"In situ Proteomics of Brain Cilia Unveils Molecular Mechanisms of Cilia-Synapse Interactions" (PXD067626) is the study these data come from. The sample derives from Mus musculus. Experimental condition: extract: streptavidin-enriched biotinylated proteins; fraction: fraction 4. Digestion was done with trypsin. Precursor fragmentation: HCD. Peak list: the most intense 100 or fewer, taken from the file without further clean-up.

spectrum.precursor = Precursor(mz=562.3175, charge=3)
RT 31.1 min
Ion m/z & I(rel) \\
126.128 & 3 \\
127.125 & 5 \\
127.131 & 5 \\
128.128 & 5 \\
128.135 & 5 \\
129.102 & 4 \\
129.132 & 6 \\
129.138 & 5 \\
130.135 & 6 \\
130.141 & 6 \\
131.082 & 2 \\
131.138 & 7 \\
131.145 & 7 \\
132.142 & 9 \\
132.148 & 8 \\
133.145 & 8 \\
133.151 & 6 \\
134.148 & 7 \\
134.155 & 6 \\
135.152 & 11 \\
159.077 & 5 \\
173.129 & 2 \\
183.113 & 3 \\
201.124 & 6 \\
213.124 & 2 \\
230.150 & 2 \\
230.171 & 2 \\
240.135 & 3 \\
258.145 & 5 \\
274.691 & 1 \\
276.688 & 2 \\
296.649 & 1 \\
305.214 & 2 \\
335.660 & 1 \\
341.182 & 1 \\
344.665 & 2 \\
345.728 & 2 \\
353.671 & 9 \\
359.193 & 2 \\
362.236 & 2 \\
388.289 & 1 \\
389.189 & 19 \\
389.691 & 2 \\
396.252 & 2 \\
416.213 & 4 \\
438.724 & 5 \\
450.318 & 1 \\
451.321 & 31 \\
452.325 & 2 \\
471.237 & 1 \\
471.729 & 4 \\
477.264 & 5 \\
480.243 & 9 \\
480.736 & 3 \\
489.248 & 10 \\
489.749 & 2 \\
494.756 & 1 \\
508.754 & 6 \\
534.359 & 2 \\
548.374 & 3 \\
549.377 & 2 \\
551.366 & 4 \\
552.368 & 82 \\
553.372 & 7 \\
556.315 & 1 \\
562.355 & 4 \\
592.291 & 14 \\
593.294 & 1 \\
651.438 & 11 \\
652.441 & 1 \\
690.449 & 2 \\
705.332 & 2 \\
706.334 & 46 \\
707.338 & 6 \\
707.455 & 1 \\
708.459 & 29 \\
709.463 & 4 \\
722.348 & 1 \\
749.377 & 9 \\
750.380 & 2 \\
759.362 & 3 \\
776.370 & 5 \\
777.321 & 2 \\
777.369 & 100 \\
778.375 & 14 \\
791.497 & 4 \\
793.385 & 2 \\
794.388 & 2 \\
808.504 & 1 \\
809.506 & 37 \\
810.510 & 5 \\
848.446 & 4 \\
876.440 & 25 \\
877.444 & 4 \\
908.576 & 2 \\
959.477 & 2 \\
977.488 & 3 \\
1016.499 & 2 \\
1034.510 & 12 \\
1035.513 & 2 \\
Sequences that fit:
1. (tmtpro)-GDDNAVTGVTK(tmtpro) | very strong, 99%
Mods: a TMTpro tag on the N-terminus and a TMTpro tag on K11; Calculated mass: 1683.9289 Da; Explained intensity: 83%; Bonds covered: 10 of 10; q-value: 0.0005; Precursor neutral mass: 1683.931 Da
Peak identities: 451.321 is y1 +K(tmtpro), 552.368 is y2 +T, 276.688 is y2²⁺, 651.438 is y3 +V, 708.459 is y4 +G, 809.506 is y5 +T, 908.576 is y6 +V, 362.236 is b1 +(tmtpro)-G, 477.264 is b2 +D, 592.291 is b3 +D, 706.334 is b4 +N, 777.369 is b5 +A, 876.440 is b6 +V, 977.488 is b7 +T, 1034.510 is b8 +G, 534.359 is y2-H2O, 690.449 is y4-H2O, 345.728 is y4-H2O²⁺, 791.497 is y5-H2O, 396.252 is y5-H2O²⁺, 759.362 is b5-H2O, 959.477 is b7-H2O, 1016.499 is b8-H2O, 749.377 is a5, 848.446 is a6, 556.315 is prec-H2O³⁺, 131.082 is int. TG-CO, 159.077 is int. TG, 173.129 is int. VT-CO, 183.113 is int. VT-H2O, 201.124 is int. VT, 240.135 is int. VTG-H2O, 258.145 is int. VTG, 359.193 is int. TGVT, 305.214 is cleaved tag, 126.128 is tag reporter, 127.125 is tag reporter, 127.131 is tag reporter, 128.128 is tag reporter, 128.135 is tag reporter, 129.132 is tag reporter, 129.138 is tag reporter, 130.135 is tag reporter, 130.141 is tag reporter, 131.138 is tag reporter, 131.145 is tag reporter, 132.142 is tag reporter, 132.148 is tag reporter, 133.145 is tag reporter, 133.151 is tag reporter, 134.148 is tag reporter, 134.155 is tag reporter, 135.152 is tag reporter, 452.325 is y1 M+1, 553.372 is y2 M+1, 593.294 is b3 M+1, 652.441 is y3 M+1, 707.338 is b4 M+1, 709.463 is y4 M+1, 750.380 is a5 M+1, 778.375 is b5 M+1, 810.510 is y5 M+1, 877.444 is b6 M+1, 1035.513 is b8 M+1